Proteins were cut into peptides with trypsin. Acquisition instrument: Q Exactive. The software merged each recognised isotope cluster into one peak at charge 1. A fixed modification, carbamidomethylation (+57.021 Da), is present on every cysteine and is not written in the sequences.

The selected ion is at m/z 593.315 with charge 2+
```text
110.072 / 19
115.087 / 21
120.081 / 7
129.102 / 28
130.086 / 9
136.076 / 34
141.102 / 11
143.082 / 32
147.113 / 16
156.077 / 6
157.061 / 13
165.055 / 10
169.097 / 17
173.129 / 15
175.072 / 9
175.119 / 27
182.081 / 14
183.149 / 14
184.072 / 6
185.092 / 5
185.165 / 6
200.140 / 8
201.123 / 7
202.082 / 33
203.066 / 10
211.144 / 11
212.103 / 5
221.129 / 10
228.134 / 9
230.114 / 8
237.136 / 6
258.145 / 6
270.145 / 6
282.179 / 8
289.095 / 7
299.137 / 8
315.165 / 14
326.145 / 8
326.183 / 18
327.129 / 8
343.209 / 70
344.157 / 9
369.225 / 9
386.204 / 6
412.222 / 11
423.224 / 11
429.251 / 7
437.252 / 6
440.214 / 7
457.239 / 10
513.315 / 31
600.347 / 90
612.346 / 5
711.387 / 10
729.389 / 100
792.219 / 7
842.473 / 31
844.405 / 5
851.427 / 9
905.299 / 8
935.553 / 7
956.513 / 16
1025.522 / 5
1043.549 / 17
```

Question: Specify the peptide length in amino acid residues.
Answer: Number of residues: 12.

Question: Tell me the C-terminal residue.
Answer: Arginine [R].

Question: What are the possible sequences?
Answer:
- AASNLESGIPAR - 99%

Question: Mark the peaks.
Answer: 729.39 -> y7; 600.35 -> y6; 343.21 -> y3; 202.08 -> SN internal; 143.08 -> b2; 513.32 -> y5; 842.47 -> y8; 175.12 -> y1; 115.09 -> a2; 326.18 -> y3-NH3; 1043.55 -> y10; 169.10 -> PA internal; 956.51 -> y9; 315.17 -> SNL internal; 183.15 -> IP-CO internal; 211.14 -> IP internal; 141.10 -> PA-CO internal; 457.24 -> b5; 228.13 -> NL internal; 344.16 -> b4; 230.11 -> b3; 326.15 -> b4-H2O; 282.18 -> IPA internal; 327.13 -> b4-NH3; 200.14 -> NL-CO internal; 440.21 -> b5-NH3; 258.15 -> SGI internal; 386.20 -> ASNL internal; 184.07 -> SN-H2O internal; 212.10 -> b3-H2O

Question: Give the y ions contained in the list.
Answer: y1, y3, y5, y6, y7, y8, y9 and y10.

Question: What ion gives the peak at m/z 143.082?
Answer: Ion b2 is the peak at m/z 143.082: the first 2 residues (AA), charge 1+.

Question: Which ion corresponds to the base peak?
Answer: The annotation at m/z 729.389 is y7, which stands for the last 7 residues (ESGIPAR), charge 1+.